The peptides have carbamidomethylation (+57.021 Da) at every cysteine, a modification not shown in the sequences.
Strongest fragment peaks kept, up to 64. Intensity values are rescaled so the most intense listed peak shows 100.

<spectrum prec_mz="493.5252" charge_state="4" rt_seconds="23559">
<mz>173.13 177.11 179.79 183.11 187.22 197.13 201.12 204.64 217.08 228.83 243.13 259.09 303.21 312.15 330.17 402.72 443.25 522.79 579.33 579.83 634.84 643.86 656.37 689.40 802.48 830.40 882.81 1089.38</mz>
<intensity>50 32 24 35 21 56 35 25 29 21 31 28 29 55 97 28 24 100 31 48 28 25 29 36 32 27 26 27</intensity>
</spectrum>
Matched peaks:
| m/z | ion |
|---|---|
| 303.21 | y2 +RK |
| 689.40 | y5 +EEK |
| 802.48 | y6 +L |
| 522.79 | y8²⁺ +NQ |
| 579.33 | y9²⁺ +I |
| 643.86 | y10²⁺ +E |
| 201.12 | b2 +LS |
| 330.17 | b3 +E |
| 443.25 | b4 +L |
| 183.11 | b2-H2O |
| 312.15 | b3-H2O |
| 173.13 | a2 |
| 217.08 | int SE |
| 243.13 | int EL |
| 259.09 | int EE |
Interpretation: LSELLEEINQLEEKRK
How sure: confident
Modifications: none
Molecular formula: C85H147N23O30
Theoretical neutral mass: 1970.0684 Da
Mass error: +1.7 ppm
Explained intensity: 62%
Cleavages seen: 9 of 15
Source protein: Hsp90 chaperone protein kinase-targeting subunit (TRIADDRAFT_32935, B3SC16)
Location: 76-91
Neutral mass: 1970.072 Da

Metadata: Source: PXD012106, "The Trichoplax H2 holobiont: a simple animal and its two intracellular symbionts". The sample analysed here came from Trichoplax sp. H2. Proteolysis was carried out with trypsin. Instrument: Q Exactive (fragmentation by HCD).